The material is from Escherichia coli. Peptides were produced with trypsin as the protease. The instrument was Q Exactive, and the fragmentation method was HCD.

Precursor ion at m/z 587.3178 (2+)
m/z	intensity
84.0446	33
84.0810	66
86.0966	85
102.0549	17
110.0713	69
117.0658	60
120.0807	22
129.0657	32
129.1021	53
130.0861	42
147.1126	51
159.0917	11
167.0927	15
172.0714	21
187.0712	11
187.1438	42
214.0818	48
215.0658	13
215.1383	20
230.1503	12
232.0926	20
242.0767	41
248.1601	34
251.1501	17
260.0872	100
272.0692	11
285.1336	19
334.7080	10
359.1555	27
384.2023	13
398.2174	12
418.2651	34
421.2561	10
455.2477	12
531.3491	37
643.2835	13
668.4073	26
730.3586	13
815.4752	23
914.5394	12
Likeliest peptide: [Carbamidomethyl]-SDVFHLGLTK
Conf.: leaning, 75%
Annotation: 84.0810 -> immonium K-NH3 | 86.0966 -> immonium L/I | 110.0713 -> immonium H | 117.0658 -> a1 | 120.0807 -> immonium F | 129.1021 -> y1-H2O | 130.0861 -> y1-NH3 | 147.1126 -> y1 | 187.1438 -> int(LT-CO) | 215.1383 -> int(LT) | 230.1503 -> y2-H2O | 232.0926 -> a2 | 242.0767 -> b2-H2O | 248.1601 -> y2 | 251.1501 -> int(HL) | 260.0872 -> b2 | 285.1336 -> int(FH) | 334.7080 -> y6++ | 359.1555 -> b3 | 384.2023 -> int(VFH) | 398.2174 -> int(FHL) | 418.2651 -> y4 | 421.2561 -> int(HLGL) | 531.3491 -> y5 | 643.2835 -> b5 | 668.4073 -> y6 | 815.4752 -> y7 | 914.5394 -> y8